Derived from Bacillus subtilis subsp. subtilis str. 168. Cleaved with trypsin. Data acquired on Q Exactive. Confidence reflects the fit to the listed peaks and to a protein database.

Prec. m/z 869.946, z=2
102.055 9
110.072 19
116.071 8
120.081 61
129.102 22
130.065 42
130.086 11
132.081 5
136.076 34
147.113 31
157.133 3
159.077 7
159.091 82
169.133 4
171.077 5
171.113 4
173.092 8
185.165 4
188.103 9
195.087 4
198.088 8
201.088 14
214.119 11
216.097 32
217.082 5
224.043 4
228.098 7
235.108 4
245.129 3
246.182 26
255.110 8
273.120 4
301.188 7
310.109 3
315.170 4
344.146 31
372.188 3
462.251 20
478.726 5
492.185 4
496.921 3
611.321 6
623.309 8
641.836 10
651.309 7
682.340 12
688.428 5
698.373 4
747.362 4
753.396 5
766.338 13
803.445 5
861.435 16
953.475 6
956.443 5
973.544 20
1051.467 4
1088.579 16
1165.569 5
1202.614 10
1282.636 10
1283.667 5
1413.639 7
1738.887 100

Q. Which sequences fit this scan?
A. LDDIGHN[+0.9840]GLDLISEVK, probability 0.99

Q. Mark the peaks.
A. 1738.887 = p | 147.113 = y1 | 344.146 = b3 | 246.182 = y2 | 129.102 = y1-H2O | 462.251 = y4 | 973.544 = y9 | 110.072 = imm. H | 861.435 = p-NH3²⁺ | 1088.579 = y10 | 766.338 = b7 | 130.086 = y1-NH3 | 641.836 = y12²⁺ | 102.055 = imm. E | 651.309 = b6 | 688.428 = y6 | 803.445 = y7 | 698.373 = y13²⁺ | 1051.467 = b10 | 747.362 = b14²⁺

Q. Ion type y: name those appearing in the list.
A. y1, y2, y4, y6, y7, y9, y10, y12 and y13.

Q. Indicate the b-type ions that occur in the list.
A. b3, b6, b7, b10 and b14.

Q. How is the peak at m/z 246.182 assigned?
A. m/z: 246.182 | Ion: y2 | Description: the last 2 residues (VK), charge 1+